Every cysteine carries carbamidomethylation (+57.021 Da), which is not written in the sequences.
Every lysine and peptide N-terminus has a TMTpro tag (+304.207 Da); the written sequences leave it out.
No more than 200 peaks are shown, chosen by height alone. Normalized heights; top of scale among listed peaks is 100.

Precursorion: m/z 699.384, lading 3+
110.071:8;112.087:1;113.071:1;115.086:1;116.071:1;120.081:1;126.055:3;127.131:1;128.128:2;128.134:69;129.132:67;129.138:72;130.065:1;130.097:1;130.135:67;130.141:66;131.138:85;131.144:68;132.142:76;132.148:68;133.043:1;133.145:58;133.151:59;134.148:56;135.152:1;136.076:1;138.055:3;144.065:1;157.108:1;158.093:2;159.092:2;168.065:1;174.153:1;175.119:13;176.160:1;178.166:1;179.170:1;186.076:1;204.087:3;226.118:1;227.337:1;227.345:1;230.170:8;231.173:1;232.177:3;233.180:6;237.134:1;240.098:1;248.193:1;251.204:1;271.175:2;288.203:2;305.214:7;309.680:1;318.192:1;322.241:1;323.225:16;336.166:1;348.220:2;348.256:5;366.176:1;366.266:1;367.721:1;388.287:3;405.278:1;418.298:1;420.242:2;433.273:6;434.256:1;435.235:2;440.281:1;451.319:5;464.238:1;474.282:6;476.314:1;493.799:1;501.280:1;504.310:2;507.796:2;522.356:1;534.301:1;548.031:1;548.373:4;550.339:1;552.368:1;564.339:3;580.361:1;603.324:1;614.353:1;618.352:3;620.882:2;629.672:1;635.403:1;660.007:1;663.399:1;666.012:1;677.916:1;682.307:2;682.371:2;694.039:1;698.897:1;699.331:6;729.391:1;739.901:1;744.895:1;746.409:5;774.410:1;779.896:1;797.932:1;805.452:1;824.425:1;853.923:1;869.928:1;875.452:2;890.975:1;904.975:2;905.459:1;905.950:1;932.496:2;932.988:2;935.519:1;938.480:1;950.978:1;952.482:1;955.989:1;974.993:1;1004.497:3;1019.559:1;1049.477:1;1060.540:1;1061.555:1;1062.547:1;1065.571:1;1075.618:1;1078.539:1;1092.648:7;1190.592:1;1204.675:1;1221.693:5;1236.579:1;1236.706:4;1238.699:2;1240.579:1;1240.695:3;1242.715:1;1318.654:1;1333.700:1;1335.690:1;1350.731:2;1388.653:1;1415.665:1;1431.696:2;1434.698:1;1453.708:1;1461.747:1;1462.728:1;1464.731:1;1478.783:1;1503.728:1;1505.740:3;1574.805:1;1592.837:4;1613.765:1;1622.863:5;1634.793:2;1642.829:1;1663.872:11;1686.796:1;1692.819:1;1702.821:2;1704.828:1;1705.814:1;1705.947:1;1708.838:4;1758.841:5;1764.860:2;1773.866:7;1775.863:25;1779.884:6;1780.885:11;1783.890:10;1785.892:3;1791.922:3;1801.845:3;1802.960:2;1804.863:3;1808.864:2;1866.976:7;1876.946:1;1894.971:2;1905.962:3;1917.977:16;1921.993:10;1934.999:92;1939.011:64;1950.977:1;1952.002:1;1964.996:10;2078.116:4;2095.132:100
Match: QANQEEGKEWLR, secure, 99%
Theoretical neutral mass: 2095.1307 Da
Share of listed intensity explained: 61%
Bonds covered: 10 of 11
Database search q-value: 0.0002
Protein match: Neuron navigator 3 (Nav3, A0A8I6ANV3)
Taxon: Rattus norvegicus
Measured neutral mass: 2095.130 Da
Order not shown by the fragments: G7-K8
Ion assignments:
- imm R-NH3, 112.087
- tag reporter, 127.131
- tag reporter, 128.128
- tag reporter, 128.134
- tag reporter, 129.132
- tag reporter, 129.138
- tag reporter, 130.135
- tag reporter, 130.141
- tag reporter, 131.138
- tag reporter, 131.144
- tag reporter, 132.142
- tag reporter, 132.148
- tag reporter, 133.145
- tag reporter, 133.151
- tag reporter, 134.148
- tag reporter, 135.152
- y1-H2O+, 157.108
- y1-NH3+, 158.093
- imm W, 159.092
- y1+, 175.119
- y2-NH3+, 271.175
- y2+, 288.203
- whole tag, 305.214
- a1+, 405.278
- b1+, 433.273
- y3+, 474.282
- a2+, 476.314
- b2+, 504.310
- y4+, 603.324
- b3+, 618.352
- b4-NH3+, 729.391
- y9++, 739.901
- b4+, 746.409
- b5+, 875.452
- b10++, 904.975
- b6+, 1004.497
- y6-NH3+, 1075.618
- y6+, 1092.648
- y7+, 1221.693
- y8-NH3+, 1333.700
- y8+, 1350.731
- y9+, 1478.783
- y10+, 1592.837
- b9+, 1622.863
- y11+, 1663.872
- b10-NH3+, 1791.922

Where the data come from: The sample was taken from Rattus norvegicus. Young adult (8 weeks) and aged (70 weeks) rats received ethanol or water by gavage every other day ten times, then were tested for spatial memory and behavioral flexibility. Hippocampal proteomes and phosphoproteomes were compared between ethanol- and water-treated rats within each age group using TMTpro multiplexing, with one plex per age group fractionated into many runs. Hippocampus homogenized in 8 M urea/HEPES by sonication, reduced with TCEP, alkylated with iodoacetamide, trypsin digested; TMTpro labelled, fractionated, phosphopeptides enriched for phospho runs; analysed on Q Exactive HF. Proteins were subjected to digestion with trypsin. What were the spectra measured on? Q Exactive HF.